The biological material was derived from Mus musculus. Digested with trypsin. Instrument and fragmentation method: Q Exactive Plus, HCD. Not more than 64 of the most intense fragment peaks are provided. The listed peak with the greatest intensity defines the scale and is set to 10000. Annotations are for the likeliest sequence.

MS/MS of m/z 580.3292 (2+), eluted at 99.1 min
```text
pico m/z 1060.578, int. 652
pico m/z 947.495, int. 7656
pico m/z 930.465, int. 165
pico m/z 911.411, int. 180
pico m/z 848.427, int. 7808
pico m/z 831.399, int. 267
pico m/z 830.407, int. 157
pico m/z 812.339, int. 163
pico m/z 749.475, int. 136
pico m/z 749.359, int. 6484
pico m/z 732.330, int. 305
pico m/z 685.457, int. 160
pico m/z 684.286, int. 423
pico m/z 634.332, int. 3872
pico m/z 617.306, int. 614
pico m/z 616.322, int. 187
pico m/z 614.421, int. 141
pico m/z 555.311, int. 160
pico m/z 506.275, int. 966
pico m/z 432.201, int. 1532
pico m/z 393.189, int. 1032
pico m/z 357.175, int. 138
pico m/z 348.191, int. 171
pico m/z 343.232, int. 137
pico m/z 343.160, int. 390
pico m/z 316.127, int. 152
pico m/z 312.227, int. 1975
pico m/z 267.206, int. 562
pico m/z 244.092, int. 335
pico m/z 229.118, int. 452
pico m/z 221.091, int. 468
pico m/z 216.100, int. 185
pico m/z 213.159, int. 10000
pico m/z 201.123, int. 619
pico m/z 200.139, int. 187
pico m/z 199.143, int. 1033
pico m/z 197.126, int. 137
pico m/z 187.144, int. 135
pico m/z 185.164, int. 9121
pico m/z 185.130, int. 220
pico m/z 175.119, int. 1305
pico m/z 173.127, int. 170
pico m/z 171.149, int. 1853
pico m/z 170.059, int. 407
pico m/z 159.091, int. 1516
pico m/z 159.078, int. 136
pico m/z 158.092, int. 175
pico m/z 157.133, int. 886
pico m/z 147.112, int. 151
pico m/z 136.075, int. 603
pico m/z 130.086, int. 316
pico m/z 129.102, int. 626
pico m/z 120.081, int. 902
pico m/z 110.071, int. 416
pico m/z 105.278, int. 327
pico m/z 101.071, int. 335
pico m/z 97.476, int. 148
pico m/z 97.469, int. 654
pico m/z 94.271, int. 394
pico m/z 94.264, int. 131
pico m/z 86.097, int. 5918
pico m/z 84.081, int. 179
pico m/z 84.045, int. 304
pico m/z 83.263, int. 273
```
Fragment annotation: 175.119 -> y1, 393.189 -> y3, 506.275 -> y4, 634.332 -> y5, 749.359 -> y6, 848.427 -> y7, 947.495 -> y8, 1060.578 -> y9, 213.159 -> b2, 312.227 -> b3, 158.092 -> y1-NH3, 616.322 -> y5-H2O, 617.306 -> y5-NH3, 732.330 -> y6-NH3, 831.399 -> y7-NH3, 930.465 -> y8-NH3, 185.164 -> a2, 171.149 -> int. VV-CO, 173.127 -> int. LS-CO, 199.143 -> int. VV, 201.123 -> int. LS, 244.092 -> int. DQ, 343.160 -> int. VDQ, 357.175 -> int. DQL, 84.045 -> imm(Q-NH3), 86.097 -> imm(L/I), 101.071 -> imm(Q)
Peptide candidates:
* VLVVDQLSMR 99%
PTMs: none
Calculated monoisotopic mass: 1158.6431 Da
Intensity explained: 82%
Cleavages seen: 8 of 9
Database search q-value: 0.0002
Source protein: Syntaxin-binding protein 1 (Stxbp1, O08599)
Organism: Mus musculus
Measured neutral mass: 1158.644 Da
Residues whose order the peaks leave open: S8-M9